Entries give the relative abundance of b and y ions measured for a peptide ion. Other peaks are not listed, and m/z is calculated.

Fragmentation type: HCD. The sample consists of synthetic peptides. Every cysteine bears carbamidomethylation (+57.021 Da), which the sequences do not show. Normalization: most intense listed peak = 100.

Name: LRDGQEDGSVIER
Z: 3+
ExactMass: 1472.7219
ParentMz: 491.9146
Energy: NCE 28
mz: [175.12, 209.13, 258.66, 270.19, 285.65, 302.18, 304.16, 350.17, 385.22, 407.69, 417.25, 436.20, 442.24, 479.71, 516.31, 570.30, 603.35, 660.37, 680.83, 699.34, 775.39, 814.37, 871.39, 904.44, 958.42, 1057.49]
intensity: [13, 4, 7, 8, 6, 2, 23, 7, 3, 9, 100, 3, 7, 4, 50, 40, 23, 47, 2, 17, 28, 12, 10, 7, 12, 3]
assignment: ["y1", "y3^2+", "y4^2+", "b2", "b5^2+", "y5^2+", "y2", "b6^2+", "b3", "b7^2+", "y3", "b8^2+", "b4", "b9^2+", "y4", "b5", "y5", "y6", "y12^2+", "b6", "y7", "b7", "b8", "y8", "b9", "b10"]

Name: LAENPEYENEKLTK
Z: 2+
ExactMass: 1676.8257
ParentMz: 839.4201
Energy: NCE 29
mz: [147.11, 185.13, 248.16, 314.17, 361.24, 428.21, 489.34, 525.27, 618.38, 625.82, 654.31, 682.84, 732.43, 747.36, 782.88, 817.37, 861.47, 1024.53, 1153.57, 1189.50, 1250.63, 1364.67, 1430.68, 1493.71]
intensity: [7, 38, 15, 21, 10, 22, 9, 2, 3, 63, 3, 34, 12, 17, 14, 3, 15, 26, 11, 2, 100, 13, 3, 5]
assignment: ["y1", "b2", "y2", "b3", "y3", "b4", "y4", "b5", "y5", "y10^2+", "b6", "y11^2+", "y6", "y12^2+", "y13^2+", "b7", "y7", "y8", "y9", "b10", "y10", "y11", "b12", "y12"]

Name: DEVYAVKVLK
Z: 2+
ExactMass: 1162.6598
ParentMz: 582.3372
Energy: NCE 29
mz: [147.11, 245.08, 260.20, 344.15, 359.27, 410.77, 460.30, 487.36, 507.21, 524.82, 578.25, 586.43, 657.47, 677.31, 820.53, 904.48, 919.60, 1017.56]
intensity: [27, 100, 9, 32, 3, 15, 35, 10, 3, 8, 4, 16, 44, 3, 89, 9, 27, 10]
assignment: ["y1", "b2", "y2", "b3", "y3", "y7^2+", "y8^2+", "y4", "b4", "y9^2+", "b5", "y5", "y6", "b6", "y7", "b8", "y8", "b9"]

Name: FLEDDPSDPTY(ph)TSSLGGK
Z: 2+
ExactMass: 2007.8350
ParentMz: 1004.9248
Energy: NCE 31
mz: [147.11, 261.16, 390.20, 461.27, 505.23, 548.30, 620.26, 649.35, 695.30, 892.38, 919.37, 1090.48, 1205.51, 1292.54, 1389.59]
intensity: [4, 54, 8, 6, 7, 15, 20, 20, 39, 7, 5, 100, 14, 9, 40]
assignment: ["y1", "b2", "b3", "y5", "b4", "y6", "b5", "y7", "y13^2+", "y8", "b8", "y10", "y11", "y12", "y13"]

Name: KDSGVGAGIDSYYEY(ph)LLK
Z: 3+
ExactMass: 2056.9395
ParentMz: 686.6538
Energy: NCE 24
mz: [147.11, 260.20, 454.71, 487.25, 494.24, 536.24, 544.27, 579.76, 615.31, 616.31, 637.27, 672.33, 722.33, 745.35, 785.42, 786.36, 843.34, 900.44, 908.42, 987.47, 1071.48, 1150.54, 1158.51, 1273.54]
intensity: [16, 4, 38, 12, 5, 17, 4, 6, 14, 20, 12, 41, 5, 36, 21, 6, 15, 24, 100, 16, 21, 24, 16, 21]
assignment: ["y1", "y2", "y6^2+", "b5", "b11^2+", "y7^2+", "b6", "y8^2+", "b7", "y4", "y9^2+", "b8", "y11^2+", "y5", "b9", "y13^2+", "b15^2+", "b10", "y6", "b11", "y7", "b12", "y8", "y9"]

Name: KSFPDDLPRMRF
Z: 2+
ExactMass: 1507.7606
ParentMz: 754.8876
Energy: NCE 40
mz: [166.09, 216.13, 322.19, 363.20, 410.24, 453.23, 467.75, 525.26, 573.79, 575.28, 647.32, 706.38, 819.47, 900.45, 934.49, 1049.52, 1146.57]
intensity: [21, 21, 17, 27, 100, 17, 42, 12, 50, 19, 21, 15, 35, 6, 10, 4, 19]
assignment: ["y1", "b2", "y2", "b3", "y6^2+", "y3", "y7^2+", "y8^2+", "y9^2+", "b5", "y10^2+", "y5", "y6", "b8", "y7", "y8", "y9"]

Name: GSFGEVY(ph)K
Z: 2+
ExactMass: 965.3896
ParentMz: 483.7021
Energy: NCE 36
mz: [145.06, 147.11, 349.15, 390.14, 411.68, 489.21, 618.25, 675.27, 822.34]
intensity: [8, 11, 2, 100, 3, 46, 9, 93, 11]
assignment: ["b2", "y1", "b4", "y2", "y6^2+", "y3", "y4", "y5", "y6"]

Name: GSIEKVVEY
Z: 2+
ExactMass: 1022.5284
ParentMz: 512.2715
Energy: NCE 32
mz: [145.06, 182.08, 258.14, 311.12, 357.21, 387.19, 440.24, 515.28, 614.35, 637.36, 713.42, 766.40, 842.46, 879.48]
intensity: [9, 100, 16, 7, 20, 16, 4, 9, 44, 16, 24, 24, 13, 4]
assignment: ["b2", "y1", "b3", "y2", "b7^2+", "b4", "y7^2+", "b5", "b6", "y5", "b7", "y6", "b8", "y7"]

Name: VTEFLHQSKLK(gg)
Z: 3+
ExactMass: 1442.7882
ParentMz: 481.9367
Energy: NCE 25
mz: [201.12, 261.16, 374.24, 427.75, 484.29, 502.33, 557.82, 589.37, 622.34, 672.87, 717.43, 854.48, 967.57]
intensity: [12, 8, 3, 6, 6, 1, 11, 4, 55, 100, 6, 6, 1]
assignment: ["b2", "y1", "y2", "y6^2+", "y7^2+", "y3", "y8^2+", "y4", "y9^2+", "y10^2+", "y5", "y6", "y7"]

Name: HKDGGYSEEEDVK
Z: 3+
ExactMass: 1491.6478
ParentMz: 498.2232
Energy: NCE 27
mz: [147.11, 246.18, 248.12, 266.16, 329.65, 361.21, 373.17, 381.19, 418.19, 437.69, 490.25, 495.23, 502.21, 566.73, 619.29, 624.24, 658.29, 678.30, 745.33, 748.34, 835.37, 874.37, 1003.41]
intensity: [22, 71, 2, 5, 17, 7, 12, 5, 12, 12, 15, 10, 15, 5, 46, 100, 24, 5, 7, 37, 49, 5, 5]
assignment: ["y1", "y2", "b5^2+", "b2", "b6^2+", "y3", "b7^2+", "b3", "y7^2+", "b8^2+", "y4", "b5", "b9^2+", "b10^2+", "y5", "b11^2+", "b6", "y12^2+", "b7", "y6", "y7", "b8", "b9"]

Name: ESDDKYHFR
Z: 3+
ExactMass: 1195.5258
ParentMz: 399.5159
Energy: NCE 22
mz: [175.12, 217.08, 230.13, 311.66, 322.19, 375.71, 433.22, 459.25, 490.73, 511.71, 534.25, 622.31]
intensity: [9, 4, 20, 19, 58, 57, 93, 35, 100, 7, 73, 18]
assignment: ["y1", "b2", "y3^2+", "y4^2+", "y2", "y5^2+", "y6^2+", "y3", "y7^2+", "b8^2+", "y8^2+", "y4"]

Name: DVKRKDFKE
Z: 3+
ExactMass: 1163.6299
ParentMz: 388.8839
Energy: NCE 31
mz: [148.06, 215.10, 250.15, 314.20, 371.71, 411.73, 423.22, 445.25, 475.77, 499.30, 509.30, 525.31, 538.25, 627.39, 666.35, 742.42, 889.49]
intensity: [40, 6, 1, 8, 7, 9, 13, 7, 100, 2, 25, 10, 3, 6, 3, 11, 4]
assignment: ["y1", "b2", "b4^2+", "b5^2+", "b6^2+", "y6^2+", "y3", "b7^2+", "y7^2+", "b4", "b8^2+", "y8^2+", "y4", "b5", "y5", "b6", "b7"]

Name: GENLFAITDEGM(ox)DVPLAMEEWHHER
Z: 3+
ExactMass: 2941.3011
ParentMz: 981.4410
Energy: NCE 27
mz: [175.12, 187.07, 301.11, 414.20, 441.22, 561.27, 632.30, 745.39, 926.91, 991.43, 1048.94, 1099.47, 1156.01, 1191.53, 1224.52, 1265.06, 1434.66]
intensity: [13, 13, 40, 20, 7, 13, 20, 7, 27, 20, 33, 100, 53, 87, 7, 67, 27]
assignment: ["y1", "b2", "b3", "b4", "y3", "b5", "b6", "b7", "y15^2+", "y16^2+", "y17^2+", "y18^2+", "y19^2+", "y20^2+", "y9", "y21^2+", "y11"]

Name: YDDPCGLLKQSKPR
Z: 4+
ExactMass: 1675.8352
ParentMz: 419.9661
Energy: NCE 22
mz: [272.17, 279.10, 372.23, 394.12, 396.23, 428.58, 428.77, 466.92, 485.31, 487.30, 505.26, 513.82, 593.84, 615.36, 642.37, 708.23]
intensity: [5, 9, 3, 6, 3, 100, 9, 55, 4, 3, 55, 21, 9, 2, 26, 3]
assignment: ["y2", "b2", "y6^2+", "b3", "y10^3+", "y11^3+", "y7^2+", "y12^3+", "y8^2+", "y4", "y13^3+", "y9^2+", "y10^2+", "y5", "y11^2+", "b6"]